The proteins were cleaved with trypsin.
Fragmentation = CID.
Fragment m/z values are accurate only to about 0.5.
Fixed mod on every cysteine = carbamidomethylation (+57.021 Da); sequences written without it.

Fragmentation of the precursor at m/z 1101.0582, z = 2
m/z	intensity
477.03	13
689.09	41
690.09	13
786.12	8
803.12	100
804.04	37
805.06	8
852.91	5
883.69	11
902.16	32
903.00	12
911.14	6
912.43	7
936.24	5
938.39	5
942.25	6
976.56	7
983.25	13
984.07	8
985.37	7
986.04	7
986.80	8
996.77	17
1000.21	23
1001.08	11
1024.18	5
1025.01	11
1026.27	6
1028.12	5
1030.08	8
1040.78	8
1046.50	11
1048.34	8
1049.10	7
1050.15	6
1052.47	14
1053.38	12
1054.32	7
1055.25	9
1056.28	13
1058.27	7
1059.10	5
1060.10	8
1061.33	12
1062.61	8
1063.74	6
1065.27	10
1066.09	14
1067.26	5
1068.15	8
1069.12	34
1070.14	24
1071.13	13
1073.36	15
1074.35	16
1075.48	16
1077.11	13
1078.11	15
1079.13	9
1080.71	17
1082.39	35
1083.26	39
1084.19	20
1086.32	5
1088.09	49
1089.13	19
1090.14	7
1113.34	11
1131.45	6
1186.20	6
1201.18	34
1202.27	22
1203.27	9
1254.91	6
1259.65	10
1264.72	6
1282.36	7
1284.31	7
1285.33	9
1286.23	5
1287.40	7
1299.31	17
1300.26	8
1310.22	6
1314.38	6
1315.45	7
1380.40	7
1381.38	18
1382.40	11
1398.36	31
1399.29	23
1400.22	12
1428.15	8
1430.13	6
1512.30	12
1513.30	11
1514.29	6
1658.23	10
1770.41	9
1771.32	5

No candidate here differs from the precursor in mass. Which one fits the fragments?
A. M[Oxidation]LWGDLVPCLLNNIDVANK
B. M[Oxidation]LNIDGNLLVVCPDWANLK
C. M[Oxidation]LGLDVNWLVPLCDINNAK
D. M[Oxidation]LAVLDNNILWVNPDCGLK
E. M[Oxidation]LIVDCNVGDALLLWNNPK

Best fit: D
Matched b and y ions stand at 6 for A, 4 for B, 4 for C, 14 for D and 1 for E.

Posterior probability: 0.99
Fragment ions: 477.03 (y4); 689.09 (y6); 803.12 (y7); 902.16 (y8); 1088.09 (y9); 1201.18 (y10); 1314.38 (y11); 1770.41 (y15); 1000.21 (b9); 1113.34 (b10); 1299.31 (b11); 1398.36 (b12); 1512.30 (b13); 786.12 (y7-NH3); 983.25 (b9-NH3); 1282.36 (b11-NH3); 1380.40 (b12-H2O); 1381.38 (b12-NH3); 690.09 (y6+i); 804.04 (y7+i); 903.00 (y8+i); 984.07 (b9-NH3+i); 1001.08 (b9+i); 1089.13 (y9+i); 1202.27 (y10+i); 1300.26 (b11+i); 1382.40 (b12-NH3+i); 1399.29 (b12+i); 1513.30 (b13+i); 1771.32 (y15+i)